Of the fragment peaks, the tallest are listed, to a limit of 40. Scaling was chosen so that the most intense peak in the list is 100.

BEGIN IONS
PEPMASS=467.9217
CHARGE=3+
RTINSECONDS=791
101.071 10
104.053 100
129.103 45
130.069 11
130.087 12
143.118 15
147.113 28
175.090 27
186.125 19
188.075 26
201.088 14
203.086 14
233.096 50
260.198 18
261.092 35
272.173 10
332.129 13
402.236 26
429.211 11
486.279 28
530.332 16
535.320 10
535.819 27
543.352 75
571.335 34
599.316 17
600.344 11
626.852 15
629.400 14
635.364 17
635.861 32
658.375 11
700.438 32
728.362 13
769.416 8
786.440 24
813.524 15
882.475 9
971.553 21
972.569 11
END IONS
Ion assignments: 147.113 -> y1 +K, 260.198 -> y2 +I, 543.352 -> y5 +PSV, 658.375 -> y6 +D, 786.440 -> y7 +Q, 971.553 -> y9 +GK, 486.279 -> y9^2, 535.819 -> y10^2 +V, 571.335 -> y11^2 +A, 635.861 -> y12^2 +E, 261.092 -> b2 +ME, 332.129 -> b3 +A, 129.103 -> y1-H2O, 130.087 -> y1-NH3, 769.416 -> y7-NH3, 626.852 -> y12-H2O^2, 233.096 -> a2, 186.125 -> internal-GK, 201.088 -> internal-EA, 429.211 -> internal-GKQD, 101.071 -> imm Q, 104.053 -> imm M
Putative IDs:
#1 MEAVGKQDPSVIK - very strong, 99%
Modifications: none; Theoretical neutral mass: 1400.7334 Da; Mass error: +7.1 ppm; Source protein: DUF2193 domain-containing protein (MMP0961, Q6LYM9); Residues: 46-58; Species: Methanococcus maripaludis; Precursor neutral mass: 1400.743 Da; Residues whose order the peaks leave open: G5-K6, P9-V11
Probable co-eluting peptide: MAEGAQLAVKPSAK (3+), giving 203.086 -> b2, 402.236 -> y4, 530.332 -> y5, 629.400 -> y6, 700.438 -> y7, 813.524 -> y8

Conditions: The study covers Nitratidesulfovibrio vulgaris str. Hildenborough and Methanococcus maripaludis S2. Recorded for this sample: material: whole cells; medium: CCMA medium, anaerobic, 37 °C; time: stationary phase. Digest: trypsin. Fragmentation: HCD; instrument: Orbitrap Exploris 480.